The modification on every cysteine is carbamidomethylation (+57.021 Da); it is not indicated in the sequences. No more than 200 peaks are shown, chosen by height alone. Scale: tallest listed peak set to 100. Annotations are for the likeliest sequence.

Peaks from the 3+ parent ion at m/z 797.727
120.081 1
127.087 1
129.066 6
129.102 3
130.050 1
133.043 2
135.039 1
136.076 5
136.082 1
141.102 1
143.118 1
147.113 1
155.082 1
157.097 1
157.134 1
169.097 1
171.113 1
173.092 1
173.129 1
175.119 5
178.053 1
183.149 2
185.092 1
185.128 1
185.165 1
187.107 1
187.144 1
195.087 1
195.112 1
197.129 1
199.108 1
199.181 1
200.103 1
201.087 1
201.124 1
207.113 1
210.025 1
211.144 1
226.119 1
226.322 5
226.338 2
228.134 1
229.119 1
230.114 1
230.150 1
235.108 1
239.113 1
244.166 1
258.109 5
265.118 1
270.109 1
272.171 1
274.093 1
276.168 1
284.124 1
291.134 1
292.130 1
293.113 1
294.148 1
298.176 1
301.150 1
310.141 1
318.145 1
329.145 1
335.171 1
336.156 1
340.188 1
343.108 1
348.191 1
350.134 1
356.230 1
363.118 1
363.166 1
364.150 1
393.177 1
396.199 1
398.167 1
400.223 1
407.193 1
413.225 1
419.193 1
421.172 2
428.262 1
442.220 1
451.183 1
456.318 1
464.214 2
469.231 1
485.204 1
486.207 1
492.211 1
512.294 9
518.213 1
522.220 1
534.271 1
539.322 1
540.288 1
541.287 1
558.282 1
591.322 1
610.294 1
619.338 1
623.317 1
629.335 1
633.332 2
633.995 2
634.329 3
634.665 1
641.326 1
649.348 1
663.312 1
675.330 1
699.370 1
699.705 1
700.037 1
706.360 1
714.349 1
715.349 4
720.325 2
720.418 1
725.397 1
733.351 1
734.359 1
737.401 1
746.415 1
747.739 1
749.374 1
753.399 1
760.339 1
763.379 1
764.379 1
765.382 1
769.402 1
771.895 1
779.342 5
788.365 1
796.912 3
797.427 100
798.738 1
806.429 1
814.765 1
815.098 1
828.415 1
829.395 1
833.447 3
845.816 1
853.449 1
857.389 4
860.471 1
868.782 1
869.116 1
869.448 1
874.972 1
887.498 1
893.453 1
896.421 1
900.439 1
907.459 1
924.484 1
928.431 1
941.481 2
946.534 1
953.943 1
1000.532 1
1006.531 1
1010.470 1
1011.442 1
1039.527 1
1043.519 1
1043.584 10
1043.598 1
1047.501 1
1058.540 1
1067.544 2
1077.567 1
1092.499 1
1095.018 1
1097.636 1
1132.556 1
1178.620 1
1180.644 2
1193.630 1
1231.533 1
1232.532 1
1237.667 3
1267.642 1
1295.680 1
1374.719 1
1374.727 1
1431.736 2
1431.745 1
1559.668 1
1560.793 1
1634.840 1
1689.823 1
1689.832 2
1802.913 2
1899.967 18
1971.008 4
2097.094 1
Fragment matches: 175.12 = y1 +R, 633.33 = y6, 746.42 = y7 +L, 833.45 = y8 +S, 946.53 = y9 +L, 1043.58 = y10 +P, 1180.64 = y11 +H, 1237.67 = y12 +G, 619.34 = y12^2, 1374.73 = y13 +H, 1431.75 = y14 +G, 1560.79 = y15 +E, 1689.83 = y16 +E, 1802.91 = y17 +L, 1899.97 = y18 +P, 1971.01 = y19 +A, 1067.54 = y20^2 +Y, 129.07 = b2 +GA, 258.11 = b3 +E, 421.17 = b4 +Y, 492.21 = b5 +A, 771.90 = y15-H2O^2, 893.45 = y17-NH3^2, 941.48 = y18-H2O^2, 1058.54 = y20-H2O^2, 230.11 = a3, 393.18 = a4, 464.21 = a5, 141.10 = internal AP-CO, 143.12 = internal LG-CO, 169.10 = internal AP, 171.11 = internal LG, 173.09 = internal AE-CO, 173.13 = internal LS-CO, 183.15 = internal PL-CO, 187.11 = internal SV, 195.09 = internal GH, 201.09 = internal AE, 201.12 = internal LS, 207.11 = internal YA-CO, 211.14 = internal PL, 235.11 = internal YA, 265.12 = internal EY-CO, 293.11 = internal EY, 298.18 = internal PLS, 340.19 = internal PLE, 364.15 = internal AEY, 469.23 = internal PLEE, 663.31 = internal PLEEGH, 136.08 = Y immonium
First choice: GAEYAPLEEGHGHPLSLGNTSVR
Certainty: confident, 99%
Modifications: none; Chemical formula: C103H159N31O35; Calculated mass: 2390.1615 Da; Bonds covered: 17 of 22; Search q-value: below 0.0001; Observed mass: 2390.159 Da

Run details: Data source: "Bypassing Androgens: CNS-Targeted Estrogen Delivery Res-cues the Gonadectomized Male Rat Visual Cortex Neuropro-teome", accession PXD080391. Species of origin: Rattus norvegicus. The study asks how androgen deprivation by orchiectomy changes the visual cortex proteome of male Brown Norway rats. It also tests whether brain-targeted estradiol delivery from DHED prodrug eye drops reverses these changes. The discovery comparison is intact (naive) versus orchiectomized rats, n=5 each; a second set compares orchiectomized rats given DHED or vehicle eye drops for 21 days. Recorded for this sample: strain: Brown Norway; material: visual cortex; treatment: orchiectomy. The proteins underwent trypsin digestion. The peptides were measured on Orbitrap Exploris 480.